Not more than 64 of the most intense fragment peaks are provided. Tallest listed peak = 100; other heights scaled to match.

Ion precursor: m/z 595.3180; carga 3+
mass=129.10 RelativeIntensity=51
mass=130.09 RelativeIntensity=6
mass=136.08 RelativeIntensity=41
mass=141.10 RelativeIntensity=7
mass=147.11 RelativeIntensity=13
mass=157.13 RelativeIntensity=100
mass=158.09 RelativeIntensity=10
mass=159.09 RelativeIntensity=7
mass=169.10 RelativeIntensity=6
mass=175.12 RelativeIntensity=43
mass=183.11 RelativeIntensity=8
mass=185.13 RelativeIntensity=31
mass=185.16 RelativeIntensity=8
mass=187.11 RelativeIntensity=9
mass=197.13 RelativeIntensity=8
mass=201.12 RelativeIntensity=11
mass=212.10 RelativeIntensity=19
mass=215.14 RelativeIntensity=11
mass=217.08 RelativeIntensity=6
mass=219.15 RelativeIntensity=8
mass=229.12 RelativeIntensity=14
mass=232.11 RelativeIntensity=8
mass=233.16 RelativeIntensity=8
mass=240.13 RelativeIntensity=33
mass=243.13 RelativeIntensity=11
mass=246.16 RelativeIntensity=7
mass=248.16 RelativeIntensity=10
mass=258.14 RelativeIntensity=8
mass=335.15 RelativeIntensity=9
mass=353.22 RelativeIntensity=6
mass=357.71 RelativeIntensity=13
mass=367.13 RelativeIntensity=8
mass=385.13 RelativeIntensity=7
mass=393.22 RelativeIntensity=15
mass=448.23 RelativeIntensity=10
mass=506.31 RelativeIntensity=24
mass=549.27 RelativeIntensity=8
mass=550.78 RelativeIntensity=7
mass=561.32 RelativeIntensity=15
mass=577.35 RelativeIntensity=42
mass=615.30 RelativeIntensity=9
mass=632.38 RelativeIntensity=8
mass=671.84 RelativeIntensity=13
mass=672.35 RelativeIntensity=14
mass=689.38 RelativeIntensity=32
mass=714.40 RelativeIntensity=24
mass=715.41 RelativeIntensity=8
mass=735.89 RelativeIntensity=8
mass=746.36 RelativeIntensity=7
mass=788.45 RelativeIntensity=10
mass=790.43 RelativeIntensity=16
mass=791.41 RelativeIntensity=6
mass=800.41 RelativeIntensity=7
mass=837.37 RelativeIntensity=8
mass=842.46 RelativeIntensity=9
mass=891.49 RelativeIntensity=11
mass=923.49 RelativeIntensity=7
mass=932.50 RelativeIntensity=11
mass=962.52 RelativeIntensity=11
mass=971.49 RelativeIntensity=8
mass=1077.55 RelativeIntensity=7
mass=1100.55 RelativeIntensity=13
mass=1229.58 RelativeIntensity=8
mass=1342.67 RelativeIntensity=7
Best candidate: AIEKLEEEQHALFAR
Probability correct: 0.99
Competing matches: none found
Modifications: none
Chemical formula: C79H126N22O25
Cleavages seen: 12 of 14
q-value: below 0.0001
Protein's organism: Homo sapiens
Measured neutral mass: 1782.932 Da
Fragment matches: 157.13 is a2, 175.12 is y1, 577.35 is y5, 240.13 is internal EK-H2O, 185.13 is b2, 506.31 is y4, 714.40 is y6, 393.22 is y3, 672.35 is y11++ 13C, 671.84 is y11++, 357.71 is y6++, 1100.55 is y9, 243.13 is internal IE, 215.14 is internal IE-CO, 158.09 is y1-NH3, 842.46 is y7, 615.30 is y10++, 735.89 is y12++, 258.14 is internal EK, 550.78 is y9++, 1342.67 is y11, 246.16 is y2, 800.41 is y13++, 791.41 is y13-H2O++

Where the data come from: Source species: Homo sapiens. The sample: strain: SW1710; material: cultured cells; genotype: empty vector control; health: urothelial carcinoma; medium: DMEM GlutaMAX with 10% fetal calf serum. The peptides come from proteins digested with trypsin. The peptide ions were fragmented by HCD; the mass spectrometer was Q Exactive.